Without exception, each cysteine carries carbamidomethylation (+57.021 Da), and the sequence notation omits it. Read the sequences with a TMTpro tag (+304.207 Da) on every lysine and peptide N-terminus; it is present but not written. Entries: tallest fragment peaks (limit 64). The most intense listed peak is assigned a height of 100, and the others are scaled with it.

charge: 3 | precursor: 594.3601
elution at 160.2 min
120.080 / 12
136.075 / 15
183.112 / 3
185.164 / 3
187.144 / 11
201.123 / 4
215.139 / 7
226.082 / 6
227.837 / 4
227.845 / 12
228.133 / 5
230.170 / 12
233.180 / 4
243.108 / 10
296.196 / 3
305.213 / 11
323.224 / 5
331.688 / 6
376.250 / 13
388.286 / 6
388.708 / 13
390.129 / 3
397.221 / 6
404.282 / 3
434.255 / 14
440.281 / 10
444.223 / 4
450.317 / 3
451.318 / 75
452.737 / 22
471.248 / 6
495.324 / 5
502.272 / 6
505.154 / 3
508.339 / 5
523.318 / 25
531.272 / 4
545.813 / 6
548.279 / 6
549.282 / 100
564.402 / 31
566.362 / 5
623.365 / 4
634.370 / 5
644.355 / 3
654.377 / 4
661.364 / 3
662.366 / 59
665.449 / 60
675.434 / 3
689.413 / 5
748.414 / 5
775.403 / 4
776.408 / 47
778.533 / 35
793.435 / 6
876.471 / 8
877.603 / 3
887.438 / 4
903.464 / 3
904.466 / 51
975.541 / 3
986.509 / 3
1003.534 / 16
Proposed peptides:
1. EDLNQVITIK 0.99
Modifications: only the fixed ones | Chemical formula: C67[13C]14H139N15[15N]4O24 | Error: -0.4 ppm | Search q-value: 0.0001
Assignments: [(187.144, "int. IT-CO"), (215.139, "int. IT"), (228.133, "int. LN"), (243.108, "int. NQ"), (305.213, "cleaved tag"), (434.255, "b1"), (451.318, "y1"), (531.272, "b2-H2O"), (549.282, "b2"), (564.402, "y2"), (634.370, "a3"), (644.355, "b3-H2O"), (662.366, "b3"), (665.449, "y3"), (748.414, "a4"), (776.408, "b4"), (778.533, "y4"), (876.471, "a5"), (877.603, "y5"), (887.438, "b5-NH3"), (904.466, "b5"), (975.541, "a6"), (986.509, "b6-NH3"), (1003.534, "b6")]

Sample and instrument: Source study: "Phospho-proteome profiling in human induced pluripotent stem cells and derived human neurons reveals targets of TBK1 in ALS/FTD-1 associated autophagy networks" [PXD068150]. The sample under study is from Homo sapiens. Sample details: method: TMTpro 18-plex, Orbitrap HCD MS2. Digestion: trypsin. Fragmentation technique: HCD.